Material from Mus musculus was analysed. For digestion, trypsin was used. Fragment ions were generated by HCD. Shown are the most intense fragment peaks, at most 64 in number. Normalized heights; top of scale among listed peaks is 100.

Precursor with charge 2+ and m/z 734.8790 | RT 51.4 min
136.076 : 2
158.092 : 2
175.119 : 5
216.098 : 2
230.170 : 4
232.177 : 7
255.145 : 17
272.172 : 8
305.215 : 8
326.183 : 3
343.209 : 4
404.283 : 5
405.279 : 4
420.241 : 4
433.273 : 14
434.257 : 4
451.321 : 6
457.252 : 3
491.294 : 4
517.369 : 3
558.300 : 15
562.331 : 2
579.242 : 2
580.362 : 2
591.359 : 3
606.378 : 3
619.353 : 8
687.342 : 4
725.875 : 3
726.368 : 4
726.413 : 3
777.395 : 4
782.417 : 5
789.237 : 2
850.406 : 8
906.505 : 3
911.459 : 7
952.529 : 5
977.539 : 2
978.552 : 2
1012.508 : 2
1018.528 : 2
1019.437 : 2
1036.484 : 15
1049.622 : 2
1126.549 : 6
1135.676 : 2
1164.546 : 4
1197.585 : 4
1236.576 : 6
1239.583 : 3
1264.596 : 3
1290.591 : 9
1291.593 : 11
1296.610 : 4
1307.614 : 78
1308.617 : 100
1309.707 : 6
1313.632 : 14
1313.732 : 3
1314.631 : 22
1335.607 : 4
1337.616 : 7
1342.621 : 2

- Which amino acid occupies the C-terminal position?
  Arginine, i.e. R.

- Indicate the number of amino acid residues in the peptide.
  9 residues.

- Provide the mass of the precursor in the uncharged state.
  The calculation (m/z − 1.00728) × 2 returns 1467.743 Da.

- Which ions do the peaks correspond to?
  * 175.12 = y1+
* 272.17 = y2+
* 343.21 = y3+
* 457.25 = y4+
* 558.30 = y5+
* 687.34 = y6+
* 850.41 = y7+
* 1036.48 = y8+
* 433.27 = b1+
* 619.35 = b2+
* 782.42 = b3+
* 911.46 = b4+
* 1012.51 = b5+
* 1126.55 = b6+
* 1197.59 = b7+
* 158.09 = y1-NH3+
* 255.15 = y2-NH3+
* 326.18 = y3-NH3+
* 405.28 = a1+
* 591.36 = a2+
* 725.88 = p-H2O++
* 726.37 = p-NH3++
* 136.08 = imm(Y)
* 305.22 = cleaved tag

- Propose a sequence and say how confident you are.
  (tmtpro)-QWYETNAPR [very strong, 99%]

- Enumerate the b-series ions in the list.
  b1, b2, b3, b4, b5, b6 and b7.

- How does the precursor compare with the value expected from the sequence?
  A theoretical m/z of 734.8788 puts the error at +0.2 ppm.